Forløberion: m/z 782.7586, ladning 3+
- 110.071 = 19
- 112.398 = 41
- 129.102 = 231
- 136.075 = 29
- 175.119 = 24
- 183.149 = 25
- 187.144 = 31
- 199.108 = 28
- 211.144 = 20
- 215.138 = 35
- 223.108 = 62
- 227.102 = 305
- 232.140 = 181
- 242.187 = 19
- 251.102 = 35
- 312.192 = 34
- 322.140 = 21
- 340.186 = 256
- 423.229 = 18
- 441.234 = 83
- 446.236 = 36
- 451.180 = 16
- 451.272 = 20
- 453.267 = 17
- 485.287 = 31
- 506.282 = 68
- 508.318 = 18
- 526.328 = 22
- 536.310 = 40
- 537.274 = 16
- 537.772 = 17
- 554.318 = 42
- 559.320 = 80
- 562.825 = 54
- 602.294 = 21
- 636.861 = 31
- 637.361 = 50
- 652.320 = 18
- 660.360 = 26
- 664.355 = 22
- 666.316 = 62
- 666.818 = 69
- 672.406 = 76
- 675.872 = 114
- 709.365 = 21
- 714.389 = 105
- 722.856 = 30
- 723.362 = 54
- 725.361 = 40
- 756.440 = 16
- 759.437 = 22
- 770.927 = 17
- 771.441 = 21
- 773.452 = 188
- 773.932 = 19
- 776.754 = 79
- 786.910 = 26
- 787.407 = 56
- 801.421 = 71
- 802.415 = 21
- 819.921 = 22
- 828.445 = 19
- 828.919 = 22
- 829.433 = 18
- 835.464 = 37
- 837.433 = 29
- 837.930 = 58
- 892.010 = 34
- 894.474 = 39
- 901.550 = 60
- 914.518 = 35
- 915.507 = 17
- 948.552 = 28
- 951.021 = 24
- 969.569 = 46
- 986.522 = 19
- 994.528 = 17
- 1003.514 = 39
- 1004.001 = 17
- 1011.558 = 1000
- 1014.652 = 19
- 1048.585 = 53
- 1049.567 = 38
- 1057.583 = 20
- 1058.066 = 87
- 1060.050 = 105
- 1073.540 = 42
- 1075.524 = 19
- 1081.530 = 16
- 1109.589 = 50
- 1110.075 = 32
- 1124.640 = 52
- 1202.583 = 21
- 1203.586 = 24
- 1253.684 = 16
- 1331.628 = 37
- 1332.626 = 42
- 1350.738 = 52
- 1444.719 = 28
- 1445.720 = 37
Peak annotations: 129.102 y1-H2O | 136.075 Imm-Y | 223.108 a2 | 242.187 y2-H2O | 251.102 b2 | 322.140 b3 | 451.180 b4 | 776.754 parent-H2O^3 | 835.464 y16^2 | 892.010 y17^2 | 948.552 y18^2 | 986.522 y9 | 1048.585 y20^2
Call: SYAELIEGKLAGKQGNLDQAIK (0.90)
Mods: none
Molecular formula: C103H172N28O34
Calculated monoisotopic mass: 2345.2591 Da
Mass error: -2.2 ppm
Cleavages seen: 6 of 21
Species: Akkermansia muciniphila
Stretches of unproven order: S1-Y2, E7-K13, Q14-K22

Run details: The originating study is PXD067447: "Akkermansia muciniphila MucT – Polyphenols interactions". The sample is from Akkermansia muciniphila ATCC BAA-835. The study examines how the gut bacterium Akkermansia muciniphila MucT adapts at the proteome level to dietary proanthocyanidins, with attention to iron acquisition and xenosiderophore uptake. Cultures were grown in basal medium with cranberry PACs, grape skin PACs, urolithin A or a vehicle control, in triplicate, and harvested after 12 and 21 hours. Sample conditions: strain: MucT (ATCC BAA-835); material: cells; medium: basal medium; treatment: vehicle control; time: 21 h. Cleaved with trypsin. Acquisition details: instrument Orbitrap Exploris 480, fragmentation HCD.